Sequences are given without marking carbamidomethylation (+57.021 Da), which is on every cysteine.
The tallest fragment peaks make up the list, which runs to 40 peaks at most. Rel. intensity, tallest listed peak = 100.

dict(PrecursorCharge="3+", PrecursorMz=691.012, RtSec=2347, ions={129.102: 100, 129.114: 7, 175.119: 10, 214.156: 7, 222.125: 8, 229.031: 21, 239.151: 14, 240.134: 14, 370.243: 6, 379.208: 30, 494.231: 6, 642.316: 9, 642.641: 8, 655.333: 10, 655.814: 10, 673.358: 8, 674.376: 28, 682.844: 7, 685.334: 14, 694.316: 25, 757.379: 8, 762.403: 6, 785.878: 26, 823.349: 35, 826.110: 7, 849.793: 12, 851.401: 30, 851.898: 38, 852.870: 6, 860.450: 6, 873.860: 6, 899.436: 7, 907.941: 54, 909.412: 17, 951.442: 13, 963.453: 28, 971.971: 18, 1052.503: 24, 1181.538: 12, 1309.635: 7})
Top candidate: KQIMGGFKETKEAEDGFR (confidence 99%)
Mods: none
Elemental formula: C90H143N25O29S
Intensity explained: 63%
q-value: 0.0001
Organism: Homo sapiens
Precursor neutral mass: 2070.014 Da
Order not shown by the fragments: G6-F7, A13-E14, G16-F17
Annotation: y1 = 175.12, y3 = 379.21, y4 = 494.23, y6 = 694.32, y7 = 823.35, y8 = 951.44, y9 = 1052.50, y10 = 1181.54, y11 = 1309.64, y11²⁺ = 655.33, y13²⁺ = 757.38, y14²⁺ = 785.88, y15²⁺ = 851.40, y16²⁺ = 907.94, y17²⁺ = 971.97, b3 = 370.24, b7 = 762.40, y16-NH3²⁺ = 899.44, y17-NH3²⁺ = 963.45, b2-H2O = 239.15, b2-NH3 = 240.13, parent-NH3³⁺ = 685.33, Imm-R = 129.11, y15²⁺ M+1 = 851.90

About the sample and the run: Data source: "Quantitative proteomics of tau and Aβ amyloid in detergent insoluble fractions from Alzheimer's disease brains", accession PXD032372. The sample material stems from Homo sapiens. Sample details: material: frontal cortex; clinical group: Alzheimer's disease. Protease: Lys-N. Fragment spectra were generated by HCD and measured on Orbitrap Eclipse.